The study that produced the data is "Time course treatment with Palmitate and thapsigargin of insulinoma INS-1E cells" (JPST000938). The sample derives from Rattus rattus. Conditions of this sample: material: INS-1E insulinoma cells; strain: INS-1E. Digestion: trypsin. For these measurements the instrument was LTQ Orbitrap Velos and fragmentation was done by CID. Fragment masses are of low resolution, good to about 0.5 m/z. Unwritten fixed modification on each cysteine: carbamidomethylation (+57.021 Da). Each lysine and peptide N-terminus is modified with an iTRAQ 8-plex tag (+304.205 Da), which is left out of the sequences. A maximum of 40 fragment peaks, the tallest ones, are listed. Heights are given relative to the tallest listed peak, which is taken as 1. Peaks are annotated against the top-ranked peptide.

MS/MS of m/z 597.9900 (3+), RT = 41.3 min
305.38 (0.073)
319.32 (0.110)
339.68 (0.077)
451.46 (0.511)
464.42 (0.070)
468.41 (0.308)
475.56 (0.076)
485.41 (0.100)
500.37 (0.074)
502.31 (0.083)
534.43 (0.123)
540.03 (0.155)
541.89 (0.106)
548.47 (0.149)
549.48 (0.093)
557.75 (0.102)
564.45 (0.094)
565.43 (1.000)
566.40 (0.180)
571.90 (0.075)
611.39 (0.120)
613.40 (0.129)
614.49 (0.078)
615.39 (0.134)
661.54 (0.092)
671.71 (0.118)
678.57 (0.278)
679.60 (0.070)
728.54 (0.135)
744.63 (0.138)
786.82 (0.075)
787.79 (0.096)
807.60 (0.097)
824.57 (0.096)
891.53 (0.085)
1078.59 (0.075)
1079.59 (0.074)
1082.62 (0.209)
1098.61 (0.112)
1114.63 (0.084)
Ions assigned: 451.46 [y1]; 565.43 [y2]; 678.57 [y3]; 339.68 [y3(2+)]; 468.41 [y5(2+)]; 1082.62 [y6]; 541.89 [y6(2+)]; 615.39 [y7(2+)]; 1114.63 [b6]; 557.75 [b6(2+)]; 548.47 [y2-NH3]; 661.54 [y3-NH3]; 671.71 [b8(2+) or y8-NH3(2+)]; 566.40 [y2 iso1]; 679.60 [y3 iso1]
Assignment: EEM(ox)M(ox)RTLNK
Assignment confidence: high, 98%
PTMs: oxidation on M3 and oxidation on M4 | Bond coverage: 6 of 8 | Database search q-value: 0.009 | Measured neutral mass: 1790.948 Da | Residues whose order the peaks leave open: E1-E2, R5-T6